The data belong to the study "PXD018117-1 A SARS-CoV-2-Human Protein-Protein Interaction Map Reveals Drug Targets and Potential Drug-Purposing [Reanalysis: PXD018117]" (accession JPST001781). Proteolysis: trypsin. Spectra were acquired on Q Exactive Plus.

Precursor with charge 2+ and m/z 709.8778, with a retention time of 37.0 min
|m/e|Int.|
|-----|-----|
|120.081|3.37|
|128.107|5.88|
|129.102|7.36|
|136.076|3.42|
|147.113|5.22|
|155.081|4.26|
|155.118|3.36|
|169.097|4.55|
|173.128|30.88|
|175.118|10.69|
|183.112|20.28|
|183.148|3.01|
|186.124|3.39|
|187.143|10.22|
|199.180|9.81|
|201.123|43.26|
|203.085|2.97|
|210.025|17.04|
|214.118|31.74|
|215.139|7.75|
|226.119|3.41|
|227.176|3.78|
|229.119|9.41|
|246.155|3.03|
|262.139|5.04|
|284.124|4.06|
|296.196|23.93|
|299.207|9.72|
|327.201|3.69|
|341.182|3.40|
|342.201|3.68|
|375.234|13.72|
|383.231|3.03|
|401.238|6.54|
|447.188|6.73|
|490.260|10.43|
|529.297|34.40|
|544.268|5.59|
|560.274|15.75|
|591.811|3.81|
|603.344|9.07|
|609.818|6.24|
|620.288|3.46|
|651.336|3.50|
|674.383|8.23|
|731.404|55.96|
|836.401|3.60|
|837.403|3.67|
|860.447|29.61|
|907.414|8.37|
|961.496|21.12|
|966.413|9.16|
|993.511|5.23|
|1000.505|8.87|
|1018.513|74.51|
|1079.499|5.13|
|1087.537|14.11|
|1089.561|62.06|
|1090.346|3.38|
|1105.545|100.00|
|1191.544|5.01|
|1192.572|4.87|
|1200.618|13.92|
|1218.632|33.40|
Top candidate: VTLSGTEGALDSLR (0.99)
PTMs: none; Formula: C59H103N17O23; Calculated mass: 1417.7413 Da; Mass error: -0.2 ppm; Explained intensity: 64%; Cleavages seen: 11 of 13; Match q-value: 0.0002; Neutral mass: 1417.741 Da; Stretches of unproven order: V1-T2, S12-L13
Assigned peaks: a2 (173.128); y1 (175.118); b2-H2O (183.112); internal-TL-CO (187.143); b2 (201.123); internal-TL (215.139); internal-LD (229.119); b3-H2O (296.196); y3 (375.234); b4-H2O (383.231); b4 (401.238); y4 (490.260); y11-H2O(2+) (544.268); y5 (603.344); y12(2+) (609.818); y13-H2O(2+) (651.336); y6 (674.383); y7 (731.404); y8 (860.447); y9 (961.496); y10-H2O (1000.505); y10 (1018.513); y11-H2O (1087.537); y11 (1105.545); y12-H2O (1200.618); y12 (1218.632)